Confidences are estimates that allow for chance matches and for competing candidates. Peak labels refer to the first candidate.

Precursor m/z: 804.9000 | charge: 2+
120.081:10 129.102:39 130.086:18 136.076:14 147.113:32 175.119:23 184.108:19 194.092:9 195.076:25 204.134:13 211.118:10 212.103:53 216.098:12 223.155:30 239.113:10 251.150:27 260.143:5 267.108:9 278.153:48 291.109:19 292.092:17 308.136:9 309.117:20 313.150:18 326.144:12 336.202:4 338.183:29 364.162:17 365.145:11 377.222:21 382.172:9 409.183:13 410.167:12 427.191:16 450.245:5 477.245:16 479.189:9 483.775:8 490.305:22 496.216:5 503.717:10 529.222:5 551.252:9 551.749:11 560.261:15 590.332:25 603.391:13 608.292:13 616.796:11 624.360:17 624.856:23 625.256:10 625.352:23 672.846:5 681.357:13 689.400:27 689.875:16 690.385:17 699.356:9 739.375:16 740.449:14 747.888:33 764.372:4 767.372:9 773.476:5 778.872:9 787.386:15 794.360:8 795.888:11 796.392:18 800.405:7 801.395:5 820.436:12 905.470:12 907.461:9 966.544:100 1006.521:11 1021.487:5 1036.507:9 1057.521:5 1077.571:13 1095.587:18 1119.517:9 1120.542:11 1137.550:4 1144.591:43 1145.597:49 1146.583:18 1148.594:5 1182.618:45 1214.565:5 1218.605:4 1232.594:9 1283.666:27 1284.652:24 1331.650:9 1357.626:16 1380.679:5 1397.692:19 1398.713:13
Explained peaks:
147.113,y1+
278.153,y2+
377.222,y3+
490.305,y4+
603.391,y5+
740.449,y6+
966.544,y8+
483.775,y8++
1095.587,y9+
1182.618,y10+
1283.666,y11+
1397.692,y12+
699.356,y12++
747.888,y13++
212.103,b2+
326.144,b3+
427.191,b4+
503.717,b9++
1119.517,b10+
560.261,b10++
1232.594,b11+
616.796,b11++
1331.650,b12+
129.102,y1-H2O+
130.086,y1-NH3+
260.143,y2-H2O+
1077.571,y9-H2O+
1380.679,y12-NH3+
739.375,y13-NH3++
194.092,b2-H2O+
195.076,b2-NH3+
308.136,b3-H2O+
309.117,b3-NH3+
409.183,b4-H2O+
410.167,b4-NH3+
496.216,b5-H2O+
625.256,b6-H2O+
551.252,b10-H2O++
551.749,b10-NH3++
1214.565,b11-H2O+
608.292,b11-NH3++
184.108,a2+
796.392,p-NH3++
216.098,int(NT)
223.155,int(HL-CO)
239.113,int(Q(+0.98)H-CO)
251.150,int(HL)
267.108,int(Q(+0.98)H)
313.150,int(PNT)
364.162,int(PQ(+0.98)H)
477.245,int(PQ(+0.98)HL)
529.222,int(PNTSE)
590.332,int(PQ(+0.98)HLL)
689.400,int(PQ(+0.98)HLLV)
Potential peptides: {"NPNTSEPQ(+0.98)HLLVMK": "very high, 99%"}
Modified residues: deamidation on Q8 | Elemental formula: C69H113N19O23S | Precursor mass error: -7.6 ppm | Share of listed intensity explained: 63% | Protein: Sodium/potassium-transporting ATPase subunit alpha-1 (ATP1A1, P05023) | Position in protein: 495-508 | Taxon: Homo sapiens | Observed mass: 1607.785 Da

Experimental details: Species sampled: Homo sapiens. Experimental condition: run type: fraction series; strain: HEK293; material: cells; dose: 250 µg peptide; fraction: 06. Peptides were generated by digestion with trypsin. Spectra were acquired by HCD fragmentation.